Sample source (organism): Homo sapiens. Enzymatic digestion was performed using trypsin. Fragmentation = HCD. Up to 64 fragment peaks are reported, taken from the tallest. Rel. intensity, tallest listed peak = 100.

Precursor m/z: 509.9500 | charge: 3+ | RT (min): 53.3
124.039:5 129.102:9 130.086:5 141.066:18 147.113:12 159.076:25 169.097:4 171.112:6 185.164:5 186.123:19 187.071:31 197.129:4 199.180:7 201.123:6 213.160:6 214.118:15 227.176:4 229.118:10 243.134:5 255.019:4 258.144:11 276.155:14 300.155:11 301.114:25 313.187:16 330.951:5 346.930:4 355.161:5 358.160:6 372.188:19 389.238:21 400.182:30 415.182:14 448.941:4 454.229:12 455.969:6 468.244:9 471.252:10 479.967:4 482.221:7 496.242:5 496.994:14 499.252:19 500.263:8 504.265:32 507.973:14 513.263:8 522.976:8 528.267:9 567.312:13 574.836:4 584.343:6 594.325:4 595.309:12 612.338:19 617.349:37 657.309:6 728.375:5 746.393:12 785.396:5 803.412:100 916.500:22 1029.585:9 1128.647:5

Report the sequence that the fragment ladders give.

The neutral mass calculated from the precursor m/z 509.9500 and charge 3+ is 1526.828 Da.

Starting from water plus a proton (19.018), the y series reads from the C-terminus:
y1 147.113: +128.095 = K
y2 276.155: +129.042 = E
y3 389.238: +113.083 = L/I
y4 504.265: +115.027 = D
y5 617.349: +113.084 = L/I
y6 746.393: +129.044 = E
y7 803.412: +57.019 = G
y8 916.500: +113.088 = L/I
y9 1029.585: +113.085 = L/I
y10 1128.647: +99.062 = V
Step from the final y ion to the whole peptide (MH+): 399.19 = a gap, not read here

Starting from a proton (1.007), the b series reads from the N-terminus:
b? 187.071: +186.064 = a gap, perhaps W, or A + D, or E + G
b? 301.114: +114.043 = N
b? 400.182: +99.068 = V
b? 499.252: +99.070 = V
b? 612.338: +113.086 = L/I

These steps get as far as <186.064>NVVLLGELDLEK, leaving the gaps open. Any L could be I.

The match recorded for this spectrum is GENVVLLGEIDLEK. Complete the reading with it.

The gap of 186.064 is GE, calculated 186.064.
The whole peptide comes to 1526.819 Da, against 1526.828 measured.

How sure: fairly confident
Fragment annotation:
129.10  y1-18
130.09  y1-17
147.11  y1
159.08  a2
171.11  internal LG
185.16  internal VL-28
186.12  internal NV-28
187.07  b2
199.18  internal LL-28
201.12  internal ID-28
213.16  internal VL
214.12  internal NV
227.18  internal LL
229.12  internal ID
243.13  internal EI
258.14  y2-18
276.16  y2
300.16  internal LGE
301.11  b3
313.19  internal NVV
358.16  internal EID
372.19  a4
389.24  y3
400.18  b4
415.18  internal GEID
471.25  a5
482.22  b5-17
499.25  b5
504.27  y4
584.34  a6
594.33  b6-18
595.31  b6-17
612.34  b6
617.35  y5
728.38  y6-18
746.39  y6
785.40  y7-18
803.41  y7
916.50  y8
1029.59  y9
1128.65  y10